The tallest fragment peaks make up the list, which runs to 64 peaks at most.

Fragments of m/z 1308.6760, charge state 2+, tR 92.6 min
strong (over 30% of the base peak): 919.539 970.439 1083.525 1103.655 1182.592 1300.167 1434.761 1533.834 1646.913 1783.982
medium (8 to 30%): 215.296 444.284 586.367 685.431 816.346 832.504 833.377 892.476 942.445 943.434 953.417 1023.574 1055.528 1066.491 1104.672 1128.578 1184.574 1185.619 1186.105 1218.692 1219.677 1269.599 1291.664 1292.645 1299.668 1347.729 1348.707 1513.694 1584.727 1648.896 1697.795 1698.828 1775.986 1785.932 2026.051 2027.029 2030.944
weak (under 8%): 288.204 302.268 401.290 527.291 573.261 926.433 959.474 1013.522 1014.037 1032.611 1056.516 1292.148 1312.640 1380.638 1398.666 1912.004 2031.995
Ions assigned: 288.204 y(2) +LR | 401.290 y(3) +L | 586.367 y(5) +GQ | 685.431 y(6) +V | 832.504 y(7) +F | 919.539 y(8) +S | 1032.611 y(9) +I | 1103.655 y(10) +A | 1218.692 y(11) +D | 1347.729 y(12) +E | 1434.761 y(13) +S | 1533.834 y(14) +V | 1646.913 y(15) +L | 1783.982 y(16) +H | 892.476 y(16) 2+ | 1912.004 y(17) +Q | 2026.051 y(18) +N | 1013.522 y(18) 2+ | 1128.578 y(20) 2+ +TE | 1185.619 y(21) 2+ +N | 833.377 b(7) | 970.439 b(8) +H | 1083.525 b(9) +L | 1182.592 b(10) +V | 1269.599 b(11) +S | 1398.666 b(12) +E | 1513.694 b(13) +D | 1584.727 b(14) +A | 1697.795 b(15) +I | 2030.944 b(18) +SFV | 573.261 b(5)-H2O | 816.346 b(7)-NH3 | 953.417 b(8)-NH3 | 1066.491 b(9)-NH3 | 1380.638 b(12)-H2O | 942.445 a(8) | 1055.528 a(9) | 1299.668 precursor-H2O 2+ | 1300.167 precursor-NH3 2+
Ranking:
- FVNTENQHLVSEDAISFVGQLLR - 99%
Calculated monoisotopic mass: 2615.3344 Da | Explained intensity: 76% | Bonds covered: 18 of 22 | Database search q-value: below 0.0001 | Species: Ectocarpus siliculosus | Order taken from the database: F1-V2, T4-E5, G19-Q20, L22-R23

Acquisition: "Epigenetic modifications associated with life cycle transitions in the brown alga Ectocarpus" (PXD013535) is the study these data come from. The sample derives from Ectocarpus siliculosus. Experimental condition: strain: Ec32; material: histones from isolated nuclei; extract: acid-extracted histones, SDS-PAGE gel band, protease digest. Protease: trypsin. Instrument: Q Exactive HF-X; fragmentation: HCD.